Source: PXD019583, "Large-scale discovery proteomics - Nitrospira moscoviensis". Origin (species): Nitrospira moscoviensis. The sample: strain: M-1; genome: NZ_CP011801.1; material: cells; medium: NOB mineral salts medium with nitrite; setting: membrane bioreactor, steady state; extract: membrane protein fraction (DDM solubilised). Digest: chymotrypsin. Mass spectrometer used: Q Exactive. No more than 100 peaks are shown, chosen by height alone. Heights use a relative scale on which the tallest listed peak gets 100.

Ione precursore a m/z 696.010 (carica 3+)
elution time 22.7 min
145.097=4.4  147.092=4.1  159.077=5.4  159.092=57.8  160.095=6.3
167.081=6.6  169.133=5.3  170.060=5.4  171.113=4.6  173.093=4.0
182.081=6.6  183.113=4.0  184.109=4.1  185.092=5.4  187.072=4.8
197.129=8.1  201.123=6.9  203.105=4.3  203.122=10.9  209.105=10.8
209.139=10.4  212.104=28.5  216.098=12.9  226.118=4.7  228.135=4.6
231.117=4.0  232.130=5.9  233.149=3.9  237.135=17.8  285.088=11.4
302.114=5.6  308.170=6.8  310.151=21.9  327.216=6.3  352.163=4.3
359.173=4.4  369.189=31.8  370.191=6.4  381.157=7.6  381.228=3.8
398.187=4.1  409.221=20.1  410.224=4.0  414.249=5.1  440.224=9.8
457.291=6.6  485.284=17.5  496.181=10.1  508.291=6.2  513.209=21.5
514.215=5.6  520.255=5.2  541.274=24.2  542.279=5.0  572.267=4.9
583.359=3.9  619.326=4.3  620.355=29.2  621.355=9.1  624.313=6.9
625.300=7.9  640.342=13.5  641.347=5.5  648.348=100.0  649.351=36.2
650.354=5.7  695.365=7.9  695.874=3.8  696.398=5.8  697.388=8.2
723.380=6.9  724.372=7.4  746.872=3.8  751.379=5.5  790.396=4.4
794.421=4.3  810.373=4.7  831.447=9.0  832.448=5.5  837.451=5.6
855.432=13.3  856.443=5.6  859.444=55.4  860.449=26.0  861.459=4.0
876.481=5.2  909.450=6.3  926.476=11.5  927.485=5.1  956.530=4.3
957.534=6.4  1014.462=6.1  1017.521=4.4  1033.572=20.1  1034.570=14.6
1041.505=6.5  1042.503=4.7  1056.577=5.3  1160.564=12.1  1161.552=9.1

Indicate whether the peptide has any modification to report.
The answer is no.

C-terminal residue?
Asparagine, i.e. N.

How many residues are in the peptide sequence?
Residues: 19.

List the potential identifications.
AVRSAYPNWDASQVTAHVN
Match confidence: 0.99

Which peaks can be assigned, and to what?
232.13  y2 +VN
369.19  y3 +H
440.22  y4 +A
541.27  y5 +T
640.34  y6 +V
855.43  y8 +SQ
926.48  y9 +A
1041.51  y10 +D
171.11  b2 +AV
327.22  b3 +R
414.25  b4 +S
485.28  b5 +A
648.35  b6 +Y
859.44  b8 +PN
352.16  y3-17
212.10  y4-17^2
751.38  y7-17
909.45  y9-17
572.27  b10-17^2
457.29  a5
620.36  a6
831.45  a8
145.10  internal-TA-28
159.08  internal-SA
173.09  internal-TA
183.11  internal-VT-18
187.07  internal-DA
201.12  internal-VT
209.11  internal-AH
209.14  internal-HV-28
216.10  internal-SQ
228.14  internal-QV
237.14  internal-HV
302.11  internal-WD
308.17  internal-AHV
310.15  internal-TAH
409.22  internal-VTAH
513.21  internal-PNWD
159.09  W immonium
160.10  W immonium isotope
370.19  y3 isotope
410.22  internal-VTAH isotope
514.22  internal-PNWD isotope
542.28  y5 isotope
621.36  a6 isotope
641.35  y6 isotope
649.35  b6 isotope
650.35  b6 2nd isotope
832.45  a8 isotope
856.44  y8 isotope
860.45  b8 isotope
861.46  b8 2nd isotope
927.49  y9 isotope
1042.50  y10 isotope

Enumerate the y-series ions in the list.
y2, y3, y4, y5, y6, y8, y9 and y10.

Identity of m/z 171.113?
m/z 171.113 is identified as b2, representing the first 2 residues (AV), charge 1+.